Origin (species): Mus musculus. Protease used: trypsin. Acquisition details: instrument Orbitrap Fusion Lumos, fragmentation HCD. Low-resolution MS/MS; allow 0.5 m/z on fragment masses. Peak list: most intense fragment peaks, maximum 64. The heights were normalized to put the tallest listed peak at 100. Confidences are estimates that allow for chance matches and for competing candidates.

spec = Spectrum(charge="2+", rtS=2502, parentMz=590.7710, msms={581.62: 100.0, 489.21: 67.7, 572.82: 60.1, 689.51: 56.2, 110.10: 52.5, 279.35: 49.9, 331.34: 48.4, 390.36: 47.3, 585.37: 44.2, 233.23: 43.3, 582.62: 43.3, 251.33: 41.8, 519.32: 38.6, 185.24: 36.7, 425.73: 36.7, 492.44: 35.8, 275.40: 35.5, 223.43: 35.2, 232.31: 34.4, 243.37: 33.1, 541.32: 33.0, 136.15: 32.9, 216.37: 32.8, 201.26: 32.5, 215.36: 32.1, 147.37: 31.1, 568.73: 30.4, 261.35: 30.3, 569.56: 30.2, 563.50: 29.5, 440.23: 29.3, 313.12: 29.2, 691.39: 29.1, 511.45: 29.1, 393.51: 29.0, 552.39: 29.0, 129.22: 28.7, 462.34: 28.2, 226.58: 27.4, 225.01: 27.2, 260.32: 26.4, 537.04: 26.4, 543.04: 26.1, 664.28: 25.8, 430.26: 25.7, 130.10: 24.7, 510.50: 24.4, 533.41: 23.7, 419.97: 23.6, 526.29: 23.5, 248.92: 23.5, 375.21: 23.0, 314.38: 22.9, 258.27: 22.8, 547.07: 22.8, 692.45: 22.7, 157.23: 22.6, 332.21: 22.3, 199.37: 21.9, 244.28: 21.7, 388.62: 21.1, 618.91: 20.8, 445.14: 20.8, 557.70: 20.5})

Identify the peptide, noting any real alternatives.
EMAC(cam)SIVDQK
Conf.: secure

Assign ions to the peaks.
y(1)-H2O 129.22
y(1) 147.37
a(2) 233.23
y(2)-NH3 258.27
b(2) 261.35
y(2) 275.40
b(3)-H2O 314.38
y(3) 390.36
y(4) 489.21
b(4) 492.44
precursor-H2O++ 581.62
y(6) 689.51

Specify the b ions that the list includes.
b2 and b4.

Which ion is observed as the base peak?
m/z 581.62 = precursor-H2O++; the whole peptide after loss of water.

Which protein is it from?
Serine/threonine-protein kinase D1 (Prkd1, Q62101), residues 77 to 86.